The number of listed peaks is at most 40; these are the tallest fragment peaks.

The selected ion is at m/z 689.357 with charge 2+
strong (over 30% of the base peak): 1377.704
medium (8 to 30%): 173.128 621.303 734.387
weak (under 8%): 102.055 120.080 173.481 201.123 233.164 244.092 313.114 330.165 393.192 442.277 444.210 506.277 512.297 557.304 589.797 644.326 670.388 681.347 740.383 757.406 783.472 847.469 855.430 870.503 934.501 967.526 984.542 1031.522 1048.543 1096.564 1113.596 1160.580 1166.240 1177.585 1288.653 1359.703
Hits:
1. SLENSLIDIM[Oxidation]RA | 0.99
Modified residues: oxidation on M10; Formula: C57H100N16O21S; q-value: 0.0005; Protein match: Cytoplasmic polyadenylation element-binding protein 2 (CPEB2, Q7Z5Q1); Organism: Homo sapiens; Order not shown by the fragments: S1-L2, M10-R11
Peaks accounted for: 102.055 [imm E], 173.128 [a2], 201.123 [b2], 330.165 [b3], 393.192 [y3], 442.277 [y4-CH4SO], 444.210 [b4], 506.277 [y4], 557.304 [y5-CH4SO], 621.303 [y5], 644.326 [b6], 670.388 [y6-CH4SO], 734.387 [y6], 740.383 [b7-NH3], 757.406 [b7], 783.472 [y7-CH4SO], 847.469 [y7], 870.503 [y8-CH4SO], 934.501 [y8], 984.542 [y9-CH4SO], 1031.522 [y9-NH3], 1048.543 [y9], 1113.596 [y10-CH4SO], 1177.585 [y10], 1288.653 [b11], 1377.704 [prec]

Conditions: The sample is from Homo sapiens. Digestion: none; peptides measured without protease treatment. Recorded on Orbitrap Fusion.